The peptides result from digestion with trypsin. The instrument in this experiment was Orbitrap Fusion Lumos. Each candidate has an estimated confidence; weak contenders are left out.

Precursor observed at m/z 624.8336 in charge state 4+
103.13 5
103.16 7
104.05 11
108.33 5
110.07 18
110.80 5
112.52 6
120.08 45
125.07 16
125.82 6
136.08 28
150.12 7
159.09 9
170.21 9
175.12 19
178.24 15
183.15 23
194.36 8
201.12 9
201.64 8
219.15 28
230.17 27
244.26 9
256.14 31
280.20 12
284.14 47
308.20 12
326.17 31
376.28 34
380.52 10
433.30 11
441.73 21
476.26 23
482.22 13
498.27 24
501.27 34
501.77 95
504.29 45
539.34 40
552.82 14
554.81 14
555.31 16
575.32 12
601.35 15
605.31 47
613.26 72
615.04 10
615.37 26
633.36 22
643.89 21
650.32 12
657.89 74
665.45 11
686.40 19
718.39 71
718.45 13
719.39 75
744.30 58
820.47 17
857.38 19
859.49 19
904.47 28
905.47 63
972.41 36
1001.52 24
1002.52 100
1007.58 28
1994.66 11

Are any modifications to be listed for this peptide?
Yes, the peptide has a TMT 6/10/11-plex tag on K7 and carbamidomethylation on C17.

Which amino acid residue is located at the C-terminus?
Arginine [R].

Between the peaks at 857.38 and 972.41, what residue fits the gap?
A difference of 115.03 is observed; it matches aspartate (D), residue mass 115.03.

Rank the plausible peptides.
LDGNHLK(tmt)PPIPLDLMMC(cam)FR
Certainty: confident, 99%
Also possible: none

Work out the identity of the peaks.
{"b10 2+": 657.89, "y4": 613.26, "y5": 744.30, "b7 2+": 504.29, "imm F": 120.08, "y7": 972.41, "PLD internal": 326.17, "b7": 1007.58, "tag ion": 230.17, "PPIPLD internal": 633.36, "y6": 857.38, "y1": 175.12, "imm H": 110.07, "b13 2+": 820.47, "b9 2+": 601.35, "b8 2+": 552.82, "y3": 482.22, "b6": 650.32, "PPI internal": 308.20, "imm M": 104.05, "LK(tmt)PP internal": 665.45, "a2": 201.12}